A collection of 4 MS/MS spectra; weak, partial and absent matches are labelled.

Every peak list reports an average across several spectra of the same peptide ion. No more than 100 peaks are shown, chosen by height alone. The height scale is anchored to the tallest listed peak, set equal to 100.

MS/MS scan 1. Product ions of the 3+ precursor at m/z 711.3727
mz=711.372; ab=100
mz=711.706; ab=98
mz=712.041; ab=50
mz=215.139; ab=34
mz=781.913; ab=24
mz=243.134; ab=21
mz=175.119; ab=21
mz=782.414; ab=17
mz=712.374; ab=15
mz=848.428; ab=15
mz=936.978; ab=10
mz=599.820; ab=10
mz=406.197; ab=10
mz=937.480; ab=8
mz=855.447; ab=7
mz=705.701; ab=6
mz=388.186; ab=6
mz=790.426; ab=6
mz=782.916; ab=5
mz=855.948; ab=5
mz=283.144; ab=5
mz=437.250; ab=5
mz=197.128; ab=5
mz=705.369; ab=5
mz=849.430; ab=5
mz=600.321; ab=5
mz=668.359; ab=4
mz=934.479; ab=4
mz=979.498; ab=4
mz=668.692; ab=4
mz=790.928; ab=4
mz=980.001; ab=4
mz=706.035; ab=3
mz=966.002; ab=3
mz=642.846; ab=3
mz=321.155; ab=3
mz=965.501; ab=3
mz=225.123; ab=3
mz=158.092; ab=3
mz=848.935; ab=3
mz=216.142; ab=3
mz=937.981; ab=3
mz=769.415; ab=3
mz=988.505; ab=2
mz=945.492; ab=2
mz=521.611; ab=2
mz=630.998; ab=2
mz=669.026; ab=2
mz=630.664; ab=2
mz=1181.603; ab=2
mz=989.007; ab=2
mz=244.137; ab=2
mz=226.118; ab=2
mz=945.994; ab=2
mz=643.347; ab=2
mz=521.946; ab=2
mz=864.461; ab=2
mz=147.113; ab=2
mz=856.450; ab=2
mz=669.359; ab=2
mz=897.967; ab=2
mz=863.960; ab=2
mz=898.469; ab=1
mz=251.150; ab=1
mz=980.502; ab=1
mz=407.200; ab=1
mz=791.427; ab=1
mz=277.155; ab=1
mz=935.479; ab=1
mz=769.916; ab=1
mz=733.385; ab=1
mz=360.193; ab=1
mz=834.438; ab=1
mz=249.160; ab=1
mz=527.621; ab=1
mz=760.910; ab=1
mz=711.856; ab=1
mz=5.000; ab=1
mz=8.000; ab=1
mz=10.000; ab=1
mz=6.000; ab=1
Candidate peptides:
#1 EIYFPQRPPRPQGEVYR (very strong)
Formula: C98H146N28O26
Identified fragments: 175.119 [y1] | 437.250 [y3] | 848.428 [y7] | 599.820 [y10^2+] | 790.426 [y13^2+] | 863.960 [y14^2+] | 945.492 [y15^2+] | 630.664 [y15^3+] | 668.359 [y16^3+] | 243.134 [b2] | 406.197 [b3] | 934.479 [b7] | 642.846 [b10^2+] | 897.967 [b15^2+] | 979.498 [b16^2+] | 158.092 [y1-17] | 321.155 [y2-17] | 1181.603 [y10-17] | 781.913 [y13-17^2+] | 855.447 [y14-17^2+] | 936.978 [y15-17^2+] | 225.123 [b2-18] | 388.186 [b3-18] | 215.139 [a2] | 705.369 [precursor-18^3+] | 711.372 [precursor^3+] | 226.118 [int PQ] | 249.160 [int IY-28] | 277.155 [int IY] | 283.144 [int PQG] | 216.142 [a2 isotope] | 244.137 [b2 isotope] | 407.200 [b3 isotope] | 600.321 [y10^2+ isotope] | 630.998 [y15^3+ isotope] | 643.347 [b10^2+ isotope] | 668.692 [y16^3+ isotope] | 669.026 [y16^3+ 2nd isotope] | 669.359 [y16^3+ 3rd isotope] | 705.701 [precursor-18^3+ isotope] | 706.035 [precursor-18^3+ 2nd isotope] | 711.706 [precursor^3+ isotope] | 712.041 [precursor^3+ 2nd isotope] | 712.374 [precursor^3+ 3rd isotope] | 782.414 [y13-17^2+ isotope] | 782.916 [y13-17^2+ 2nd isotope] | 790.928 [y13^2+ isotope] | 791.427 [y13^2+ 2nd isotope] | 849.430 [y7 isotope] | 855.948 [y14-17^2+ isotope] | 856.450 [y14-17^2+ 2nd isotope] | 864.461 [y14^2+ isotope] | 898.469 [b15^2+ isotope] | 935.479 [b7 isotope] | 937.480 [y15-17^2+ isotope] | 937.981 [y15-17^2+ 2nd isotope] | 945.994 [y15^2+ isotope] | 980.001 [b16^2+ isotope] | 980.502 [b16^2+ 2nd isotope]

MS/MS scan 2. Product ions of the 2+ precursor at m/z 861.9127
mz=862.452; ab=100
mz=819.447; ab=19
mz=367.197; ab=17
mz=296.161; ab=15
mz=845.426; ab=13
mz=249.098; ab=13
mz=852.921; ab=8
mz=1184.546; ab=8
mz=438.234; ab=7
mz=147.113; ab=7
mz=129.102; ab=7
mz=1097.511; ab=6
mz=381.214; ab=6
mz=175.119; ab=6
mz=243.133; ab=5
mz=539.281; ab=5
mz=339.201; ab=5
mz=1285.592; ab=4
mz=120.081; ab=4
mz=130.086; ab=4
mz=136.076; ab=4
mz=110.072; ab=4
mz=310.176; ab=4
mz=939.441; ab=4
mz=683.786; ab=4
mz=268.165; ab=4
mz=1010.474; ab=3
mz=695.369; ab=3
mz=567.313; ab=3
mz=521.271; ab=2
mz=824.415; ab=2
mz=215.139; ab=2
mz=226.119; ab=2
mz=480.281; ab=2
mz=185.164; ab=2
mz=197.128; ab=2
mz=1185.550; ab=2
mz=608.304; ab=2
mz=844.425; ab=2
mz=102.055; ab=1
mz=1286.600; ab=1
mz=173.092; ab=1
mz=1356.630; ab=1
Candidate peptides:
#1 E[Glu->pyro-Glu]LAAATSSADEGASVAYK (very strong)
Formula: C73H115N19O29
Identified fragments: 147.113 [y1] | 310.176 [y2] | 381.214 [y3] | 480.281 [y4] | 567.313 [y5] | 695.369 [y7] | 824.415 [y8] | 939.441 [y9] | 1010.474 [y10] | 1097.511 [y11] | 1184.546 [y12] | 1285.592 [y13] | 1356.630 [y14] | 296.161 [b3] | 367.197 [b4] | 438.234 [b5] | 539.281 [b6] | 129.102 [y1-18] | 130.086 [y1-17] | 521.271 [b6-18] | 608.304 [b7-18] | 197.128 [a2] | 268.165 [a3] | 339.201 [a4] | 173.092 [int AT] | 102.055 [imm E] | 136.076 [imm Y] | 1185.550 [y12 isotope] | 1286.600 [y13 isotope]

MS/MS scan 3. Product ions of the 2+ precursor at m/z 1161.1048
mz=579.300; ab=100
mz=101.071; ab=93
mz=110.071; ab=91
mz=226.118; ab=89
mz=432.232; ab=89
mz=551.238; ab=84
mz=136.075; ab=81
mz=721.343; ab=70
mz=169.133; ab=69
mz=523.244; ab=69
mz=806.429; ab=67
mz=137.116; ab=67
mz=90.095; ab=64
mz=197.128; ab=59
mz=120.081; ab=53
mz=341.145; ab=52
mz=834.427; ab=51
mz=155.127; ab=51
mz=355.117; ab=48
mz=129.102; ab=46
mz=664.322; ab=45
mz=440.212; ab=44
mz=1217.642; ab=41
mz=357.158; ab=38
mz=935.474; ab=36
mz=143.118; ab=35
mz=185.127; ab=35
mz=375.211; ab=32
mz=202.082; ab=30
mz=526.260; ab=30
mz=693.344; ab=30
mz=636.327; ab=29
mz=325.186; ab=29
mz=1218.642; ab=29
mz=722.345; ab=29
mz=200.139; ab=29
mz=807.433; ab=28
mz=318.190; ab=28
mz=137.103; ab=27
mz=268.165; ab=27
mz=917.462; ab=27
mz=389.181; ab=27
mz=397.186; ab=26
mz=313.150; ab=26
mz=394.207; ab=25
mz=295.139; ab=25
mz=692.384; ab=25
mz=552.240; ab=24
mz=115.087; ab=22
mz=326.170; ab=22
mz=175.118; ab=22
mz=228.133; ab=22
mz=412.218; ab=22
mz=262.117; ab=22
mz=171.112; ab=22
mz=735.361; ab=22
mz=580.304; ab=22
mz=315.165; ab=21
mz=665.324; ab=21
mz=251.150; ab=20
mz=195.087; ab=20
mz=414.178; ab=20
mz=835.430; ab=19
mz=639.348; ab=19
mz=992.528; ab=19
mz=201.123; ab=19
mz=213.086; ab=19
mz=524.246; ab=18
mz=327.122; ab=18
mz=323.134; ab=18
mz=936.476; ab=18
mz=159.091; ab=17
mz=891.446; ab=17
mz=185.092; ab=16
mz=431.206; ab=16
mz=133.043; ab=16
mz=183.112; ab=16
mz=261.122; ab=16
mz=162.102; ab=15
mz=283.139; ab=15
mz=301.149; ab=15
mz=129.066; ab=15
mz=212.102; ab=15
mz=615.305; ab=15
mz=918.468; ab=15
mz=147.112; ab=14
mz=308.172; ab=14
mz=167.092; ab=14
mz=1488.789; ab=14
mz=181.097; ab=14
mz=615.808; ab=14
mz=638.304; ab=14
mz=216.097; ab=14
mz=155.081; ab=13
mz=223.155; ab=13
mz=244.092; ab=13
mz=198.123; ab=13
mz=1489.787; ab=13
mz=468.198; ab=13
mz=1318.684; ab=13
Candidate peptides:
#1 DPQVFAAGDIVEGDKTVVYAVK (weak)
Identified fragments: 147.112 [y1] | 213.086 [b2] | 341.145 [b3] | 440.212 [b4] | 129.102 [y1-18] | 323.134 [b3-18] | 185.092 [a2] | 313.150 [a3] | 412.218 [a4] | 101.071 [imm Q] | 120.081 [imm F] | 136.075 [imm Y]

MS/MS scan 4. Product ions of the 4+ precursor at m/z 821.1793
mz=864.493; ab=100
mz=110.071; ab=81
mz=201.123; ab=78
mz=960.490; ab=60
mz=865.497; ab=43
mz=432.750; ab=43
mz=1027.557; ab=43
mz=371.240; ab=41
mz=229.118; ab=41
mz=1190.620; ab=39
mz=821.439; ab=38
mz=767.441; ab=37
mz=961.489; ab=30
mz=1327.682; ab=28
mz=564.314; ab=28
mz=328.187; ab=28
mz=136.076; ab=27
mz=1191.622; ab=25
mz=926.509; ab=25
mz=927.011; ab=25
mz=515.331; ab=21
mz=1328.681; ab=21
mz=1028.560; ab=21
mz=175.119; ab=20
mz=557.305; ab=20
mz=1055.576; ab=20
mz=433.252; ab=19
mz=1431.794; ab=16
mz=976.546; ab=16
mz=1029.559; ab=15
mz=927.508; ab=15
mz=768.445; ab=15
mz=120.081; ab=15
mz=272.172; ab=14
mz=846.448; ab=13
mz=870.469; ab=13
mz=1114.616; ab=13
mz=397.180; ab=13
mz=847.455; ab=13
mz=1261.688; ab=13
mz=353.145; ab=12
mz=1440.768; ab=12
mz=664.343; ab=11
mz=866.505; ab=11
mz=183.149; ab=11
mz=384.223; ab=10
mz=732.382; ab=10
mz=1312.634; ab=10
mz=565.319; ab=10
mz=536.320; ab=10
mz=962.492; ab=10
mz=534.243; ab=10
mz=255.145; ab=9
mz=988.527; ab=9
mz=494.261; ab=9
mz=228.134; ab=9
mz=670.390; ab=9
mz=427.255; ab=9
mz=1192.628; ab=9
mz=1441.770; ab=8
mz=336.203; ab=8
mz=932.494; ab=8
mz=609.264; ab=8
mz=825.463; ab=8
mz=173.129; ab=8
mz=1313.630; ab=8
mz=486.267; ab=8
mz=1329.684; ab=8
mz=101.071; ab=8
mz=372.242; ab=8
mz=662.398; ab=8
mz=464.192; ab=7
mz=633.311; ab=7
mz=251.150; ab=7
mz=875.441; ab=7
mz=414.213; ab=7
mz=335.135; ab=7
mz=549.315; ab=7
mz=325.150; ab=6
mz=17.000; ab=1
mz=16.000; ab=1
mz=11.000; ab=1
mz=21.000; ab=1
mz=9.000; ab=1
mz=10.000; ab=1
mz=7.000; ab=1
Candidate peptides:
#1 DLVVHPGAGNPDGTVLN[Deamidated]ALLHYYPPIADVPR (very strong)
Formula: C150H229N39O44
Identified fragments: 175.119 [y1] | 272.172 [y2] | 371.240 [y3] | 486.267 [y4] | 557.305 [y5] | 670.390 [y6] | 767.441 [y7] | 384.223 [y7^2+] | 864.493 [y8] | 432.750 [y8^2+] | 1027.557 [y9] | 1190.620 [y10] | 1327.682 [y11] | 664.343 [y11^2+] | 1440.768 [y12] | 1055.576 [y19^2+] | 229.118 [b2] | 328.187 [b3] | 427.255 [b4] | 564.314 [b5] | 846.448 [b9] | 960.490 [b10] | 255.145 [y2-17] | 1312.634 [b14-18] | 201.123 [a2] | 536.320 [a5] | 932.494 [a10] | 251.150 [int LH] | 336.203 [int VVH] | 397.180 [int PGAGN] | 414.213 [int LHY] | 433.252 [int VVHP] | 464.192 [int HYY] | 494.261 [int PPIAD] | 110.071 [imm H] | 136.076 [imm Y] | 372.242 [y3 isotope] | 565.319 [b5 isotope] | 768.445 [y7 isotope] | 847.455 [b9 isotope] | 865.497 [y8 isotope] | 866.505 [y8 2nd isotope] | 961.489 [b10 isotope] | 962.492 [b10 2nd isotope] | 1028.560 [y9 isotope] | 1029.559 [y9 2nd isotope] | 1191.622 [y10 isotope] | 1192.628 [y10 2nd isotope] | 1313.630 [b14-18 isotope] | 1328.681 [y11 isotope] | 1329.684 [y11 2nd isotope] | 1441.770 [y12 isotope]

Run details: The specimen is from Escherichia coli. Peptide fragmentation: HCD.